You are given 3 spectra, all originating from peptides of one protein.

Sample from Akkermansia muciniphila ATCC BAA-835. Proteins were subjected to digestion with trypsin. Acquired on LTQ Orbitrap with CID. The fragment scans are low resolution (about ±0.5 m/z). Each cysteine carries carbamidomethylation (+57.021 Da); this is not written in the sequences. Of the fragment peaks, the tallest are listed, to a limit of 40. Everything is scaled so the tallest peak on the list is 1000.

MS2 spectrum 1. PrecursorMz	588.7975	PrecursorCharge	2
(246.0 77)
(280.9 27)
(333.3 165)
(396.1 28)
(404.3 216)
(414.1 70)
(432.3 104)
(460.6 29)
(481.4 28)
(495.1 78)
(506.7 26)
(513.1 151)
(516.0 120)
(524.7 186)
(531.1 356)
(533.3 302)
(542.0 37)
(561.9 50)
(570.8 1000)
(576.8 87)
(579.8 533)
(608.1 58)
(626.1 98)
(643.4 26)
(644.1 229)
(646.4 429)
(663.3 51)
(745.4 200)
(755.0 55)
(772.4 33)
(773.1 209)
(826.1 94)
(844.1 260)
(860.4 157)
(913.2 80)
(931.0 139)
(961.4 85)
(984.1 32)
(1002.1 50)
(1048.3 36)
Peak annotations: 246.0 -> y2; 333.3 -> y3; 404.3 -> y4; 414.1 -> b5-H2O; 432.3 -> b5; 481.4 -> y9^2+; 513.1 -> b6-H2O; 524.7 -> y10^2+; 531.1 -> b6; 533.3 -> y5; 579.8 -> p-H2O^2+; 626.1 -> b7-H2O; 644.1 -> b7; 646.4 -> y6; 745.4 -> y7; 773.1 -> b8; 844.1 -> b9; 860.4 -> y8; 913.2 -> b10-H2O; 961.4 -> y9; 1048.3 -> y10
Ranked matches:
1. GASTDVIEASAR: 0.99

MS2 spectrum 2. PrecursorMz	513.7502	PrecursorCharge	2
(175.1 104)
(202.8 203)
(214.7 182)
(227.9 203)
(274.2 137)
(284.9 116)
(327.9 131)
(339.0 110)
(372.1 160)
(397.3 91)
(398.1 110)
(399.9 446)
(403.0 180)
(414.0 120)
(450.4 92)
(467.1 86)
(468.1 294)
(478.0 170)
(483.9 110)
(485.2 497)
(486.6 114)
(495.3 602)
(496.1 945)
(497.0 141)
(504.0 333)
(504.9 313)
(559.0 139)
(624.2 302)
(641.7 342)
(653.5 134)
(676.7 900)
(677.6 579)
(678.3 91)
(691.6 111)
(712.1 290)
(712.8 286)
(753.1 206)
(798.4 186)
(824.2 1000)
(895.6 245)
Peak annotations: 175.1 -> a2; 202.8 -> b2; 274.2 -> b3; 403.0 -> b4; 468.1 -> y4; 559.0 -> b6; 624.2 -> y6; 753.1 -> y7; 824.2 -> y8
Ranked matches:
1. MAAEGVSYAK: 0.99

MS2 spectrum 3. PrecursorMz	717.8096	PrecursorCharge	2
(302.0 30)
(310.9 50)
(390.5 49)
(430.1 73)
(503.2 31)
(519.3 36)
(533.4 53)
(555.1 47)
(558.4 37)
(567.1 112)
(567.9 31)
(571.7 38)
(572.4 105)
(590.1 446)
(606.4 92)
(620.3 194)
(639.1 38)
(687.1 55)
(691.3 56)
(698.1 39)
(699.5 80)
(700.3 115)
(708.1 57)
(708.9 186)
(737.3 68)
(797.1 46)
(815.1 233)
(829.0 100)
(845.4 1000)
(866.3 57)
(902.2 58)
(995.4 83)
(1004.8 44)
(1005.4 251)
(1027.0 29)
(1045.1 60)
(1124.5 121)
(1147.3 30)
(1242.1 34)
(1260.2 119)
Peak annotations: 302.0 -> b3; 430.1 -> b4; 503.2 -> y9^2+; 533.4 -> y4; 567.1 -> y10^2+; 590.1 -> b5; 620.3 -> y5; 687.1 -> b6; 691.3 -> y6; 708.9 -> p-H2O^2+; 815.1 -> b8; 845.4 -> y8; 902.2 -> b9; 1005.4 -> y9; 1147.3 -> b11
Ranked matches:
1. DGEQCPGASMNLR: 0.99

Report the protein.
2-isopropylmalate synthase (leuA, B2ULC1).

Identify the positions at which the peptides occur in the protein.
DGEQCPGASMNLR (14-26), MAAEGVSYAK (122-131), GASTDVIEASAR (481-492).

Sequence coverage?
7% coverage, from 35 of 518 residues.